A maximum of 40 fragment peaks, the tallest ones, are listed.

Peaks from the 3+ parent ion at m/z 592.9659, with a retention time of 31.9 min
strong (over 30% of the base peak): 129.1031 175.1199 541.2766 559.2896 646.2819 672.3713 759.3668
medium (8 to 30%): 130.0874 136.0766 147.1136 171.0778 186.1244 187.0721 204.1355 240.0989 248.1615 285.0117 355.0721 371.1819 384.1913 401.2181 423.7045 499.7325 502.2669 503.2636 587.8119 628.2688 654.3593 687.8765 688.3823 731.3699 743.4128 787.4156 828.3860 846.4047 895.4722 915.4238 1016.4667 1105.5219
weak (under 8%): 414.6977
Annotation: y(1) (175.1199), y(3) (401.2181), y(4) (502.2669), y(5) (559.2896), y(6) (672.3713), y(7) (743.4128), b(6) (646.2819), b(7) (759.3668), b(8) (846.4047), b(8)(2+) (423.7045), b(11) (1105.5219), y(3)-NH3 (384.1913), y(5)-H2O (541.2766), y(6)-H2O (654.3593), b(6)-H2O (628.2688), b(7)-H2O(2+) (371.1819), b(8)-H2O (828.3860), b(8)-H2O(2+) (414.6977), b(9)-H2O (915.4238), b(10)-H2O (1016.4667), a(7) (731.3699), int(GE) (187.0721)
Possible peptides: {"RQ(+0.98)SGESLSSTALGTPER": 0.99}
Bonds covered: 9 of 16; Protein: Transcription factor SOX-5 (SOX5, P35711)

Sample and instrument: The sample analysed here came from Homo sapiens. Peptides were fragmented with HCD.